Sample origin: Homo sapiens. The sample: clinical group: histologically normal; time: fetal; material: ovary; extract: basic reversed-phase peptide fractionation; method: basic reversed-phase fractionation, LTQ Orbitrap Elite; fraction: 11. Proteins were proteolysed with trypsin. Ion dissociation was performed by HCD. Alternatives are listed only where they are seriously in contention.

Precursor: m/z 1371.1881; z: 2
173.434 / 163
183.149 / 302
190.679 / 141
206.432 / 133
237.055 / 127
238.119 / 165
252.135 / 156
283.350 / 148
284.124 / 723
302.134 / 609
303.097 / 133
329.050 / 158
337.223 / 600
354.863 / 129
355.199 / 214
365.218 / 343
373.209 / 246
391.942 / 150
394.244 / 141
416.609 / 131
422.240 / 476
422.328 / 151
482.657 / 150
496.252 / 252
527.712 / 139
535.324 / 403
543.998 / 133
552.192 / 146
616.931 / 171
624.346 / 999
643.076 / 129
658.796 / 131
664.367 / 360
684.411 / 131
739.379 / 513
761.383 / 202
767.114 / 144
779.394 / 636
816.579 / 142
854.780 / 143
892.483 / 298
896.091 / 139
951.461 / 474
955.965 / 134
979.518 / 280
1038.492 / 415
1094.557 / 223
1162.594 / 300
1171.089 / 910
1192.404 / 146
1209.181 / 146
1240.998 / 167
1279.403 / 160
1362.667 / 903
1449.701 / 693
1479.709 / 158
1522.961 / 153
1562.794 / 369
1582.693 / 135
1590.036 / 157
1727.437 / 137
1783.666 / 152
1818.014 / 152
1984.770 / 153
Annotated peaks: 624.346 (y5), 1171.089 (y22++), 1362.667 (y12), 284.124 (b3-H2O), 1449.701 (y13), 302.134 (b3), 739.379 (y6), 422.240 (internal-PGPLG), 951.461 (y8), 1038.492 (y9), 535.324 (internal-PGPLGI), 1562.794 (y14), 365.218 (internal-PGPL), 1162.594 (y22-NH3++), 496.252 (y4), 252.135 (internal-PGP)
Assignment: ETAVPGPLGIEDISPNLSPDDKSFSR
Estimated confidence: fairly confident, 90%
PTMs: none | Calculated monoisotopic mass: 2740.3556 Da | Error: +2.2 ppm | Share of listed intensity explained: 49% | From protein: TP53-binding protein 1 (TP53BP1, Q12888) | Location: 1413-1438 | Neutral mass: 2740.362 Da | Order not shown by the fragments: E1-A3, P5-D12, P15-L17, P19-D20, S23-R26